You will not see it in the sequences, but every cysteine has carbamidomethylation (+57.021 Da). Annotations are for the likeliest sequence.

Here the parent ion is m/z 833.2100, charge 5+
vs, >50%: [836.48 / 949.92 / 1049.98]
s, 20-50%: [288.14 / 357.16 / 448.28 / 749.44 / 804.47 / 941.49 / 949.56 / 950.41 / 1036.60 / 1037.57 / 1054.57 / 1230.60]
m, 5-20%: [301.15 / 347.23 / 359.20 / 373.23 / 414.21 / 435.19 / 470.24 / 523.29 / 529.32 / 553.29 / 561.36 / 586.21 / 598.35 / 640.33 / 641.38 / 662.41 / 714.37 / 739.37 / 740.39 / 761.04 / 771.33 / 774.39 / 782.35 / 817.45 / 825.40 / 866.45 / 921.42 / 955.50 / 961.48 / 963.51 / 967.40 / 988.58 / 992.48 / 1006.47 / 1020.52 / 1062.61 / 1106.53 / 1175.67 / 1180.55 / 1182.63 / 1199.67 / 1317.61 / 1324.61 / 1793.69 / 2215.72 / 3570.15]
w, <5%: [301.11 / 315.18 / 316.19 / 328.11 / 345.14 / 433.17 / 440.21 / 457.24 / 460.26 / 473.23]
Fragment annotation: y3 347.23, y4 448.28, y5 561.36, y6 662.41, y7 749.44, y8 836.48, y9 949.56, y10 1036.60, y11 1199.67, b3 414.21, b5 641.38, b8 941.49, b9 1054.57, b10 1182.63, b6-NH3 739.37, int(DNA) 301.11, int(TLT) 316.19, int(SQE) 345.14, int(KVDN) 457.24
Proposed peptides:
1) VQWKVDNALQSGNSQESVTEQDSKDSTYSLSSTLTLSK isolated at M+1 - likely
Precursor neutral mass: 4161.014 Da (M+1 peak)

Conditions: Sample from Homo sapiens. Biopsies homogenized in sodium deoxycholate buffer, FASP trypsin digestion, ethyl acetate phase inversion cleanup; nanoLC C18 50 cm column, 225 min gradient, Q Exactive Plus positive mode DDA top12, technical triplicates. Conditions of this sample: material: colon mucosa biopsy (sigmoid); clinical group: ulcerative colitis (non-inflamed tissue); method: nanoLC C18, Q Exactive Plus, positive DDA, label-free. Protease for the digest: trypsin. Ions fragmented via HCD.